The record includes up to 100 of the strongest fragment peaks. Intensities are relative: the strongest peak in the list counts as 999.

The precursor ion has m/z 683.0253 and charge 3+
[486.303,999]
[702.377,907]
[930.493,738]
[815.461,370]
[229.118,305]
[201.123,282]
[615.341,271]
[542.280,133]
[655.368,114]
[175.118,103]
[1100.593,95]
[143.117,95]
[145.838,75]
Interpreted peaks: 175.118 is y1 +R, 486.303 is y4 +PLT, 615.341 is y5 +E, 702.377 is y6 +S, 815.461 is y7 +L, 930.493 is y8 +D, 1100.593 is y10 +GI, 229.118 is b2 +VE, 542.280 is b5 +IEA, 655.368 is b6 +L, 201.123 is a2
Peptide call: VEIEALYEGIDLSEPLTR
ID confidence: 99%
Formula: C91H147N21O32
Error: +1.0 ppm
Share of listed intensity explained: 96%
Backbone bonds with an ion: 10 of 17
Precursor neutral mass: 2046.054 Da
Residues whose order the peaks leave open: V1-E2, I3-A5, Y7-E8, G9-I10, P15-T17

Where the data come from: In terms of species, the sample is from Chlamydomonas reinhardtii. Conditions of this sample: material: soluble secretome of mating gametes; extract: SDS-PAGE gel slice, tryptic digest. The proteins underwent trypsin digestion. What were the spectra measured on? Orbitrap Fusion.